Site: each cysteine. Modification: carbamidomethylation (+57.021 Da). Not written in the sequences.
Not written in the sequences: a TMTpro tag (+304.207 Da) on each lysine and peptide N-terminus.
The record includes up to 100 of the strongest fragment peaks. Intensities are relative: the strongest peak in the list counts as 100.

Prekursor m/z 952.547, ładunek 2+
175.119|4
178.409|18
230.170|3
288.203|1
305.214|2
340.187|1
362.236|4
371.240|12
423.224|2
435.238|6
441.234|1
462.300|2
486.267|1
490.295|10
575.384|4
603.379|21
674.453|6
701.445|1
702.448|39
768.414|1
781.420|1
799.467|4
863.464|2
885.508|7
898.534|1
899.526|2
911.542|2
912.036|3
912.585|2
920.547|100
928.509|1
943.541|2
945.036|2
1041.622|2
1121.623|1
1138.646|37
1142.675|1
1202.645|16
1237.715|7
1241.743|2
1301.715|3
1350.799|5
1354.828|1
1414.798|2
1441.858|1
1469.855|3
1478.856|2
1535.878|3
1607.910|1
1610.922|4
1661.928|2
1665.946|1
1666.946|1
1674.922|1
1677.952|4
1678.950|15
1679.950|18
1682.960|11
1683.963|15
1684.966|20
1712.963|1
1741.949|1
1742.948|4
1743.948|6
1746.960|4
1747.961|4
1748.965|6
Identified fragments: y1 (175.119); y2 (288.203); y3 (435.238); y7 (863.464); y10 (1202.645); y11 (1301.715); y12 (1414.798); b1 (362.236); b2 (490.295); b3 (603.379); b4 (702.448); b6 (912.585); b7 (1041.622); b8 (1142.675); b9 (1241.743); b10 (1354.828); b11 (1469.855); y3-CH4SO (371.240); y4-CH4SO (486.267); y7-CH4SO (799.467); y8-CH4SO (928.509); y10-CH4SO (1138.646); y11-CH4SO (1237.715); y12-CH4SO (1350.799); y13-CH4SO (1478.856); a2 (462.300); a3 (575.384); a4 (674.453); a11 (1441.858); prec-CH4SO++ (920.547); prec-H2O++ (943.541); internal-PLE (340.187); internal-PLET (441.234); intact tag (305.214)
Interpretation: GQLVPLETVLDM(ox)LR (0.99)
Monoisotopic mass: 1903.0773 Da; Cleavages seen: 12 of 13; Protein match: Adenylate kinase isoenzyme 1 (AK1, P00568); Location: 64-77; Protein's organism: Homo sapiens; Measured neutral mass: 1903.079 Da; Order not shown by the fragments: P5-L6

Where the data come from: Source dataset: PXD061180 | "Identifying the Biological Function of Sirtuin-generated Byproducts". The sample under study is from Homo sapiens. The sample: strain: HCT116; material: cell lysate; extract: soluble fraction after 48-58 °C heat gradient; multiplexed treatments: water control, O-acetyl-ADP-ribose, ADP-ribose, nicotinamide, NAD, AMP (1 mM each). Digested with trypsin. Instrument used: Orbitrap Fusion Lumos. Fragmentation used: HCD.